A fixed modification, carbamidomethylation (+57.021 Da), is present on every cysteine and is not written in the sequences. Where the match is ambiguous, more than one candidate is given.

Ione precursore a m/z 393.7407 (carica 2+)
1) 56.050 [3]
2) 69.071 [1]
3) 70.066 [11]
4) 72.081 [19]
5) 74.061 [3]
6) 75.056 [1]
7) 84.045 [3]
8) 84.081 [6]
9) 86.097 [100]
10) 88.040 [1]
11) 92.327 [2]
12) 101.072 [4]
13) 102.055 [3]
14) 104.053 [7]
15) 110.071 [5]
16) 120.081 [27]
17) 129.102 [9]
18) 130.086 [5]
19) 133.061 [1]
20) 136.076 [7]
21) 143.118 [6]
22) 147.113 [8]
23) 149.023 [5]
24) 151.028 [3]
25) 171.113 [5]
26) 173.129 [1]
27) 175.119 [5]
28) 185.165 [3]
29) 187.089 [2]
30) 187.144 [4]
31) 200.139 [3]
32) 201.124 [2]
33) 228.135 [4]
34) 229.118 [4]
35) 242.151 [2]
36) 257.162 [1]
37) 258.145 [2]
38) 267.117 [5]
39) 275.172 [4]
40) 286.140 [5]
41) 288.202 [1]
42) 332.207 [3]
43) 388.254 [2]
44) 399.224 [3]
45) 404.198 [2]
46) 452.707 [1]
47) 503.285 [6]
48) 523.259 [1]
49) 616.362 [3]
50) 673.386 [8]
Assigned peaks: y1 +K (147.113) | y2 +Q (275.172) | y3 +L (388.254) | y4 +D (503.285) | y5 +I (616.362) | y6 +G (673.386) | b2 +LG (171.113) | b4 +ID (399.224) | y1-H2O (129.102) | y1-NH3 (130.086) | y2-H2O (257.162) | y2-NH3 (258.145) | a2 (143.118) | internal ID-CO (201.124) | internal ID (229.118) | internal LQ (242.151) | internal GID (286.140) | imm. Q-NH3 (84.045) | imm. K-NH3 (84.081) | imm. L/I (86.097) | imm. D (88.040) | imm. Q (101.072)
Possible identities:
- LGIDLQK, 70%
- IGDILQK, 25%
More than one peptide fits the precursor and some of the fragments.
Observed mass: 785.467 Da

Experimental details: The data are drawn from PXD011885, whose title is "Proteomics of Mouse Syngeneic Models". Organism(s): Mus musculus. Digestion: trypsin. The instrument in this experiment was Q Exactive; ions were fragmented by HCD.